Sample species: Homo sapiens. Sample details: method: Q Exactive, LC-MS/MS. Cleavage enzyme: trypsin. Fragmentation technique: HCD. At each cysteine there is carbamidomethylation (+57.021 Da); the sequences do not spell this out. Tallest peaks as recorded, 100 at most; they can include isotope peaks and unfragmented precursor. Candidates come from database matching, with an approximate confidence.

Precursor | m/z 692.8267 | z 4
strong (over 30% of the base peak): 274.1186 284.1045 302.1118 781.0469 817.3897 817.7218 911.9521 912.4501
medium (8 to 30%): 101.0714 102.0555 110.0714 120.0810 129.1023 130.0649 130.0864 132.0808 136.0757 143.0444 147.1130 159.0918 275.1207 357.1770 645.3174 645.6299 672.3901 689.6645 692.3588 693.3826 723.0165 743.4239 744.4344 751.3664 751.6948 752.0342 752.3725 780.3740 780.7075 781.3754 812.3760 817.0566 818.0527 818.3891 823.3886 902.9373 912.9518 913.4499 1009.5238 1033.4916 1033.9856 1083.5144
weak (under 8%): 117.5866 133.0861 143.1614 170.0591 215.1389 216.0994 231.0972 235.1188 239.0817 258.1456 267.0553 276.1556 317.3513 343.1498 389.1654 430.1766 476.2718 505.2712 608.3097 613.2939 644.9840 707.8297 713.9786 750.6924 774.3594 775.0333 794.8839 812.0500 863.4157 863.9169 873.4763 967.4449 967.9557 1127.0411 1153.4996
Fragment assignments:
147.1130: y1
276.1556: y2
476.2718: y4
672.3901: y6
743.4239: y7
1009.5238: y9
505.2712: y9++
751.3664: y13++
794.8839: y14++
863.4157: y15++
911.9521: y16++
608.3097: y16+++
1033.4916: y18++
780.3740: y21+++
302.1118: b2
430.1766: b3
129.1023: y1-H2O
130.0864: y1-NH3
258.1456: y2-H2O
902.9373: y16-H2O++
284.1045: b2-H2O
274.1186: a2
216.0994: int QS
231.0972: int TE
235.1188: int PH
389.1654: int SSVD
101.0714: imm Q
102.0555: imm E
110.0714: imm H
136.0757: imm Y
159.0918: imm W
275.1207: a2 isotope
780.7075: y21+++ isotope
781.0469: y21+++ 2nd isotope
781.3754: y21+++ 3rd isotope
863.9169: y15++ isotope
912.4501: y16++ isotope
912.9518: y16++ 2nd isotope
913.4499: y16++ 3rd isotope
1033.9856: y18++ isotope
Match: DWQSSVDQPHSYVTEHEAPVSLEK
Est. probability: 99%
Modified residues: none; Theoretical neutral mass: 2767.2726 Da; Mass error: +1.9 ppm; From protein: Transmembrane protein 102 (TMEM102, Q8N9M5); Species: Homo sapiens; Residues the ladder does not order: D1-W2, S4-V6, D7-Q8, Y12-E15, H16-E17, P19-V20, S21-L22